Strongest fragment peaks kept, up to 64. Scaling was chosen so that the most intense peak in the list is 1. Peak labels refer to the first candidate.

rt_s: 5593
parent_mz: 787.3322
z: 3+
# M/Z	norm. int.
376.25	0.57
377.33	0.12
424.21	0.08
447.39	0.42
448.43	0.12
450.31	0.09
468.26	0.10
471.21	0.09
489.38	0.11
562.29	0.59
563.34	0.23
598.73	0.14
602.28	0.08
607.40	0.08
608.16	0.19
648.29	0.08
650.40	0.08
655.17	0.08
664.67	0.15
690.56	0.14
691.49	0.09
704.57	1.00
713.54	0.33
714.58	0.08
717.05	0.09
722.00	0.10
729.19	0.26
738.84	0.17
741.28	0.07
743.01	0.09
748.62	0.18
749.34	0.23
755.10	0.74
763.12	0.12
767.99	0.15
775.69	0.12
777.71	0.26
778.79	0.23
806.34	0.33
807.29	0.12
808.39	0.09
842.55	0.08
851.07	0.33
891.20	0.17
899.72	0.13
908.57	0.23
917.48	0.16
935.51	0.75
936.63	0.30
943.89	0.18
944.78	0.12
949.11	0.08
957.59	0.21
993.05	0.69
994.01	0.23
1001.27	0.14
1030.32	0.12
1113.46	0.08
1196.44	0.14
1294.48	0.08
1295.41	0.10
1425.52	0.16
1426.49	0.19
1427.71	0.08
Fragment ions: {"y1": 376.25, "y1 iso1": 377.33, "y2": 447.39, "y2 iso1": 448.43, "y6^2": 468.26, "y3": 562.29, "y3 iso1": 563.34, "b4": 648.29, "b10-18^2": 704.57, "b10^2": 713.54, "precursor-98^3": 755.10, "b11^2": 777.71, "y5": 806.34, "y5 iso1": 807.29, "b13-98^2": 851.07, "b13^2": 899.72, "b14-98^2": 908.57, "y6-18": 917.48, "y6": 935.51, "y6 iso1": 936.63, "b15-98^2": 943.89, "b14^2": 957.59, "b15^2": 993.05, "y15^2": 1001.27, "b7": 1030.32, "b8-98": 1113.46, "b9-18": 1294.48, "b10": 1425.52}
First choice: [+229.1629]-ESSDS[+79.9663]TNT[+79.9663]TIEDEDAK[+229.1629] [unlikely]; [+229.1629]-ESSDS[+79.9663]T[+79.9663]NTTIEDEDAK[+229.1629] [unlikely]; [+229.1629]-ESSDST[+79.9663]NT[+79.9663]TIEDEDAK[+229.1629] [unlikely]; [+229.1629]-ES[+79.9663]SDSTNT[+79.9663]TIEDEDAK[+229.1629] [unlikely]
These differ only in where the modification sits.
Observed mass: 2358.975 Da

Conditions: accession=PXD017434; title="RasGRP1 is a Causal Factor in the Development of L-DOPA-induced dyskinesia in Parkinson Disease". Origin (species): Mus musculus. Sample details: material: striatum; treatment: L-DOPA; extract: phosphopeptide enrichment (Fe-NTA). Digestion enzyme: trypsin. Instrument: Orbitrap Fusion, CID. Fragments were measured at unit resolution, so match them within 0.5 m/z.